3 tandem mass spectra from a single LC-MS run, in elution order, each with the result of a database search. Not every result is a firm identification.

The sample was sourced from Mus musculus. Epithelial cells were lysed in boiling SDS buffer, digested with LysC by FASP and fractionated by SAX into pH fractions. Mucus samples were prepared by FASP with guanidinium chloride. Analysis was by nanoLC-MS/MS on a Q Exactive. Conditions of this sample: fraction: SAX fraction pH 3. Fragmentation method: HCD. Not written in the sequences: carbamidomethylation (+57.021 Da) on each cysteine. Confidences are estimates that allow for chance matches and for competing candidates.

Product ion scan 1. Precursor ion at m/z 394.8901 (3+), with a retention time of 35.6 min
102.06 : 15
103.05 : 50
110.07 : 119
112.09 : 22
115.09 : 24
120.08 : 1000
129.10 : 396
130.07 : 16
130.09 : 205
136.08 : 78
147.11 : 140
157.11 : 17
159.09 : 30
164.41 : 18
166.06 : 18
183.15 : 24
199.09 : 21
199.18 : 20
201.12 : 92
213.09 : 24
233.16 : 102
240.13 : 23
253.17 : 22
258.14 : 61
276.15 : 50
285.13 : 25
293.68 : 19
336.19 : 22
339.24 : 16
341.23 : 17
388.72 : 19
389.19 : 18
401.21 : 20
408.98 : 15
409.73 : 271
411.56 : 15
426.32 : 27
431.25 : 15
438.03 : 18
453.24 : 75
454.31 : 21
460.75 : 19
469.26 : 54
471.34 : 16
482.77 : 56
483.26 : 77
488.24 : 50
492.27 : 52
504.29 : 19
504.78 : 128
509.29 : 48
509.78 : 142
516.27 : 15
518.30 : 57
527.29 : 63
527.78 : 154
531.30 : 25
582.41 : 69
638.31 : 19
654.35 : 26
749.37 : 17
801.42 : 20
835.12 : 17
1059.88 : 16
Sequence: unknown

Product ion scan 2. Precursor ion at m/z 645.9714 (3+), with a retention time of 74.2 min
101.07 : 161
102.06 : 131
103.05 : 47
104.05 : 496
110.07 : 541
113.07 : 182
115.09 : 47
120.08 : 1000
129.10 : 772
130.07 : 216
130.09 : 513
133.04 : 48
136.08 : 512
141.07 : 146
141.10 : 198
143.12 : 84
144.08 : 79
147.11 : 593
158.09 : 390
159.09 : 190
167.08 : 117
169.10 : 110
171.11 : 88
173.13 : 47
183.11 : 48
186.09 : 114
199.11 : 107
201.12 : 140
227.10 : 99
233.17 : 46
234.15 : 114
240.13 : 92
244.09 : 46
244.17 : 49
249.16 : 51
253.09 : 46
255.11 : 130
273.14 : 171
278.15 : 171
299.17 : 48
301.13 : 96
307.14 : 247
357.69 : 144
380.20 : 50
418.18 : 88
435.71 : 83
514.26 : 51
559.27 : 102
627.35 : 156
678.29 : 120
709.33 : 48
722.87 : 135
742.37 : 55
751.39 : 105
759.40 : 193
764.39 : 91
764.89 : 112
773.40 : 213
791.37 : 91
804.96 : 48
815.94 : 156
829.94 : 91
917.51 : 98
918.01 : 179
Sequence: NALQDHFATFLNEQCK, 70%
Ions assigned: 101.07 = immonium Q, 102.06 = immonium E, 110.07 = immonium H, 120.08 = immonium F, 129.10 = y1-H2O, 130.09 = y1-NH3, 133.04 = immonium C(cam), 147.11 = y1, 158.09 = a2, 186.09 = b2, 299.17 = b3, 307.14 = y2, 418.18 = y3-NH3, 678.29 = y5, 791.37 = y6

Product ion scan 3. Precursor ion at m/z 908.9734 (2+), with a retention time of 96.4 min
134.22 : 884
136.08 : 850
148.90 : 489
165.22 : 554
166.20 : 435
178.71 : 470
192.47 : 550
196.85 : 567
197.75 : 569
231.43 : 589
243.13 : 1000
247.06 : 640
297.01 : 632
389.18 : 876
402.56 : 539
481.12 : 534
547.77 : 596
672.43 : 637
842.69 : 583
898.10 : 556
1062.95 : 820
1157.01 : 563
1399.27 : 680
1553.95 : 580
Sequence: no reliable match